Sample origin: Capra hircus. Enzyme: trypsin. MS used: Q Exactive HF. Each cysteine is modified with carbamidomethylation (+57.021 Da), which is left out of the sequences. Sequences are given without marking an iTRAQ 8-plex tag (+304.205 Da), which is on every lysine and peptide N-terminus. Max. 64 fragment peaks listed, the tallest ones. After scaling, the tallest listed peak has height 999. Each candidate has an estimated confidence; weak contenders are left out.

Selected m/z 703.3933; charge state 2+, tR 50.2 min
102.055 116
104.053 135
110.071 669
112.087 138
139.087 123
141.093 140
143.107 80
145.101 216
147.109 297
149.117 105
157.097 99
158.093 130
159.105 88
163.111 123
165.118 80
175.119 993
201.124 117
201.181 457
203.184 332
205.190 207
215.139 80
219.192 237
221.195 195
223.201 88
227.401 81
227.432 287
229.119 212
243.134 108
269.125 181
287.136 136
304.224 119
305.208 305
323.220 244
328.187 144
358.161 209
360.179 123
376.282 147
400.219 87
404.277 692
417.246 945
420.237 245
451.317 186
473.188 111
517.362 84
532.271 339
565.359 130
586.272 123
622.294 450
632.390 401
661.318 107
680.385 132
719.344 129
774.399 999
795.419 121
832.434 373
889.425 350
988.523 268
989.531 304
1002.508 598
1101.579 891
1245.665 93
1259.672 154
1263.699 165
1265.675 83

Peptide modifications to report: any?
No modifications to list.

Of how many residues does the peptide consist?
9 residues long.

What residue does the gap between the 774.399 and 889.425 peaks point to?
The residue mass of aspartate (D) is 115.027, which matches the gap of 115.026.

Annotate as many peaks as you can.
y1 +R (175.12), y3 +LE (417.25), y4 +D (532.27), y5 +E (661.32), y6 +L (774.40), y7 +D (889.43), y8 +L (1002.51), b1 +V (404.28), b2 +L (517.36), b3 +D (632.39), b6 +LED (989.53), y1-NH3 (158.09), y2-NH3 (287.14), y3-NH3 (400.22), a1 (376.28), DLE internal (358.16), DLED internal (473.19), imm E (102.06), imm R-NH3 (112.09)

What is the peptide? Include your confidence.
1. VLDLEDLER [confident]